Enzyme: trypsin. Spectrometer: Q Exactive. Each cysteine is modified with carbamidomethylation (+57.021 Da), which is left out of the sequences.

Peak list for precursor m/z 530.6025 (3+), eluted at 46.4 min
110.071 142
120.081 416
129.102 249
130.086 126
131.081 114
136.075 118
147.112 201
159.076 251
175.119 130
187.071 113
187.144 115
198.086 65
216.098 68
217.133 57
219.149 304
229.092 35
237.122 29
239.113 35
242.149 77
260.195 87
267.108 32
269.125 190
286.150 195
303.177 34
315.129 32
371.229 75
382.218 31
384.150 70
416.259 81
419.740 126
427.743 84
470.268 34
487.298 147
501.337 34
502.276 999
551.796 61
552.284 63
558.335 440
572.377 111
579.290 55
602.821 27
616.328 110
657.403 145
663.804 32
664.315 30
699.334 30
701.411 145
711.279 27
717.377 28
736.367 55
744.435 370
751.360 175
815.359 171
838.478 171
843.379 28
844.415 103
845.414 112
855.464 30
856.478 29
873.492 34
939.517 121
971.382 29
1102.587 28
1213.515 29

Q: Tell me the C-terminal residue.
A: K = lysine.

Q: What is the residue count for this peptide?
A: It contains 14 residues.

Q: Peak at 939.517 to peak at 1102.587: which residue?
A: The gap equals 163.070 and corresponds to tyrosine (Y), which has a residue mass of 163.063.

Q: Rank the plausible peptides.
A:
1. TGNNTYTHEALQLK 0.99

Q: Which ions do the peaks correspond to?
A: 110.071: Imm-H | 129.102: y1-H2O | 130.086: y1-NH3 | 131.081: a2 | 136.075: Imm-Y | 147.112: y1 | 159.076: b2 | 260.195: y2 | 371.229: y3-NH3 | 419.740: y7(2+) | 470.268: y8(2+) | 501.337: y4 | 551.796: y9(2+) | 572.377: y5 | 701.411: y6 | 736.367: y13-NH3(2+) | 838.478: y7 | 939.517: y8 | 1102.587: y9
Probably mixed in: DAQSVAALQR/2 at m/z 529.78, with 175.119: y1 | 187.071: b2 | 303.177: y2 | 315.129: b3 | 416.259: y3 | 487.298: y4 | 558.335: y5 | 657.403: y6 | 744.435: y7